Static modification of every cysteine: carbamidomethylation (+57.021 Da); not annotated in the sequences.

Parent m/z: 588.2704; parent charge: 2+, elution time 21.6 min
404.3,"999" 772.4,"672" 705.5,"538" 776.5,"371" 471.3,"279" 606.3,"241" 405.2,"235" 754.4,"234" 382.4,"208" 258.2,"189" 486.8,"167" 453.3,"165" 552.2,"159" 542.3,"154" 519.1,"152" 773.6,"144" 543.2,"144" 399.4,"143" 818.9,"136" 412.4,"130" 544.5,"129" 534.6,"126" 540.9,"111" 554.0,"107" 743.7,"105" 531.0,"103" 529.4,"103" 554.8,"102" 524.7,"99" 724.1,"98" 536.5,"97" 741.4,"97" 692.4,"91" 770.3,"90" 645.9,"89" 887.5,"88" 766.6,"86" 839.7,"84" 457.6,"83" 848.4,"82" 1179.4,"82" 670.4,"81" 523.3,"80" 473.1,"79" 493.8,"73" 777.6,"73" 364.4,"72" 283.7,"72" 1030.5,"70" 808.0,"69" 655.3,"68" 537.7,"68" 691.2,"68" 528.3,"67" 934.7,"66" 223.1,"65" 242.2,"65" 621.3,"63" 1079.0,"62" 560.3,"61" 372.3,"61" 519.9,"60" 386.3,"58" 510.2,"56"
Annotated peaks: 404.3 (y3 +PCK), 606.3 (y5 +SD), 705.5 (y6 +V), 776.5 (y7 +A), 242.2 (b3 +PGS), 471.3 (b6 +SAA), 772.4 (b9 +VSD), 386.3 (y3-H2O), 382.4 (b5-H2O), 453.3 (b6-H2O), 754.4 (b9-H2O), 372.3 (a5), 405.2 (y3 iso1), 773.6 (b9 iso1), 777.6 (y7 iso1)
What it could be: {"PGSSAAVSDPCK": "99%"}
Molecular formula: C47H78N14O19S
Calculated monoisotopic mass: 1174.5288 Da
Precursor error: -2.2 ppm
Bond coverage: 5 of 11
Neutral mass: 1174.526 Da
Peptide ends: one end was not made by the enzyme

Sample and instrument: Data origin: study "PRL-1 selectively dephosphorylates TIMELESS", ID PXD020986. Organism of origin: Drosophila melanogaster. Experimental condition: strain: S2; material: cells, immunoprecipitated gel band. Proteolysis: trypsin. Instrument used: LTQ Orbitrap Elite. Fragmentation used: CID. Fragment m/z values are accurate only to about 0.5.